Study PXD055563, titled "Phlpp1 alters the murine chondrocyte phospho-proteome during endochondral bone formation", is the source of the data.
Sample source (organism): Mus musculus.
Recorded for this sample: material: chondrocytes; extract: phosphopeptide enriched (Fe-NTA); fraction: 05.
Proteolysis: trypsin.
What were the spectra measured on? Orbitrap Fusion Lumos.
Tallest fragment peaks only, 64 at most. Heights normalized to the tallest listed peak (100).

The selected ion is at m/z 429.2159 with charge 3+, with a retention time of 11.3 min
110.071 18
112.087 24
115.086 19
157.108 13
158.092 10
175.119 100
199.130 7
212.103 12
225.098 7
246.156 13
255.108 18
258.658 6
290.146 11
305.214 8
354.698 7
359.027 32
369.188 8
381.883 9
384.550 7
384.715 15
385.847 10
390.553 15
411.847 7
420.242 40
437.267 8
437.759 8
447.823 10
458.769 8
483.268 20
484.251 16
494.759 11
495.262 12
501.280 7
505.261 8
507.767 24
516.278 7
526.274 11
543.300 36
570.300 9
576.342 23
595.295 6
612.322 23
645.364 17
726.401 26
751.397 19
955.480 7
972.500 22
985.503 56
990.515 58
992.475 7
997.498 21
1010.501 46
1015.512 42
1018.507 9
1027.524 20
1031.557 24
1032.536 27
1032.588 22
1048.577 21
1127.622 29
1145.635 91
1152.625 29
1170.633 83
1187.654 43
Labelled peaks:
- y1 +R, 175.119
- y2 +D, 290.146
- y4 +PR, 543.300
- b1 +[TMTpro]-D, 420.242
- b2 +R, 576.342
- y1-H2O, 157.108
- y1-NH3, 158.092
- y4-NH3, 526.274
- y5-H3PO4, 612.322
- y6-H3PO4++, 384.715
- b3-H3PO4, 645.364
- PRD internal, 369.188
- Imm-R-NH3, 112.087
- cleaved tag, 305.214
Interpretation: [TMTpro]-DRS[Phospho]PRDR (0.99)
Mods: a TMTpro tag on the N-terminus and phosphorylation on S3
Explained intensity: 25%
Cleavages seen: 5 of 6
Species: Mus musculus
Order not shown by the fragments: P4-R5